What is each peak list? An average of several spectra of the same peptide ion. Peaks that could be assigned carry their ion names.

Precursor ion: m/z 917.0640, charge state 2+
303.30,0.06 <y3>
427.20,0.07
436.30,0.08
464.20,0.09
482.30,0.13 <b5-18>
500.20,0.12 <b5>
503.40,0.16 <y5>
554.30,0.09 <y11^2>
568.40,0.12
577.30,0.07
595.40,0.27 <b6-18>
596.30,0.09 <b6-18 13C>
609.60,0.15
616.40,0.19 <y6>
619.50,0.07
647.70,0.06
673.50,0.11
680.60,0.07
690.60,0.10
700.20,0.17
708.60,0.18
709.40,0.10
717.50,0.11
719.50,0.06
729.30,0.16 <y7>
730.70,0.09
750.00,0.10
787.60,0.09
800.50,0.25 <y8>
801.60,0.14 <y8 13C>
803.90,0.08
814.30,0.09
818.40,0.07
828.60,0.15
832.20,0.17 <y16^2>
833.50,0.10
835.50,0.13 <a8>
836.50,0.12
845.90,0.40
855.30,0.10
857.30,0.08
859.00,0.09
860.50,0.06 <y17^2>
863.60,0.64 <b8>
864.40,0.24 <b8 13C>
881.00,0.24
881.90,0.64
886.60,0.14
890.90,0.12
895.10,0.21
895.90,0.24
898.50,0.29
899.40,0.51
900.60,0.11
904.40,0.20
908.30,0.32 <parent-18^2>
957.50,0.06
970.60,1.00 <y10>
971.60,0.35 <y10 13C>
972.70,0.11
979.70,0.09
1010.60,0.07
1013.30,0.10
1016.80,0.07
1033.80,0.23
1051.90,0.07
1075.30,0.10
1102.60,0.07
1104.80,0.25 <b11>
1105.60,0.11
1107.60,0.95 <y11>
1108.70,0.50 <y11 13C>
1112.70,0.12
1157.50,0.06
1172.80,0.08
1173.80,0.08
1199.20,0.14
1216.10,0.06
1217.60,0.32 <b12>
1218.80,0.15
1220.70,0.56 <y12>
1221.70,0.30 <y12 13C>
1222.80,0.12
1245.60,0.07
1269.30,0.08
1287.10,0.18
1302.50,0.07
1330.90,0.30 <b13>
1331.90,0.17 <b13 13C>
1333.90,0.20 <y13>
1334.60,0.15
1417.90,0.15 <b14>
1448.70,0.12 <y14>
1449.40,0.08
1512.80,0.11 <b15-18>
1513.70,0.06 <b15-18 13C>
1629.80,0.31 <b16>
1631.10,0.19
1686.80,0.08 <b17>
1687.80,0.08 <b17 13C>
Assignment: LGTLDILHGLAILSLVGK
How sure: 99%
Intensity explained: 51%
Residues whose order the peaks leave open: T3-L4, G9-L10

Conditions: The sample was taken from Schizosaccharomyces pombe. The peptide ions were fragmented by CID. Low-resolution MS/MS; allow 0.5 m/z on fragment masses.